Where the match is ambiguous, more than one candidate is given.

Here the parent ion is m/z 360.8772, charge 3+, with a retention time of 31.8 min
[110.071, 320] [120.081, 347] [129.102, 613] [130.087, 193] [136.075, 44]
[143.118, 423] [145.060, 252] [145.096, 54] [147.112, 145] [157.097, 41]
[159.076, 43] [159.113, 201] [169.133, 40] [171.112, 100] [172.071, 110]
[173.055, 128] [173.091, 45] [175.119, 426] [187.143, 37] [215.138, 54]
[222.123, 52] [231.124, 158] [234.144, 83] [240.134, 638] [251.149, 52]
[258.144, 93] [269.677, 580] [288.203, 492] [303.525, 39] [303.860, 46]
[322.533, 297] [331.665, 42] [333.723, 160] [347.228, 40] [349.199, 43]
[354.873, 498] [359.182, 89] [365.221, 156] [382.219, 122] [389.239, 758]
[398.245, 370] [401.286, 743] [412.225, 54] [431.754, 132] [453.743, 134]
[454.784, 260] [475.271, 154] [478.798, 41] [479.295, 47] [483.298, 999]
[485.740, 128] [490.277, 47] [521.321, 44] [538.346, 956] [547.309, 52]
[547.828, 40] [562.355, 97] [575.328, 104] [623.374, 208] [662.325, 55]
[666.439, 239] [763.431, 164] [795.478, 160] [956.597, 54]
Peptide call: N[Deamidated]GIEKHLLR, probability 99%
Precursor mass error: +0.9 ppm | Bond coverage: 8 of 8 | Protein's organism: Homo sapiens | Observed mass: 1079.610 Da | Order not shown by the fragments: none
Peaks accounted for: 175.119 is y1 +R, 288.203 is y2 +L, 401.286 is y3 +L, 538.346 is y4 +H, 269.677 is y4 2+, 666.439 is y5 +K, 333.723 is y5 2+, 795.478 is y6 +E, 398.245 is y6 2+, 454.784 is y7 2+ +I, 303.525 is y7 3+, 483.298 is y8 2+ +G, 322.533 is y8 3+, 173.055 is b2 +N[Deamidated]G, 521.321 is y4-NH3, 389.239 is y6-H2O 2+, 662.325 is b6-H2O, 331.665 is b6-H2O 2+, 145.060 is a2, 258.144 is a3, 354.873 is p-H2O 3+, 143.118 is internal GI-CO, 171.112 is internal GI, 251.149 is internal HL, 110.071 is immonium H

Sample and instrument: The sample was obtained from Homo sapiens. Peptides were produced with trypsin as the protease. These are HCD spectra.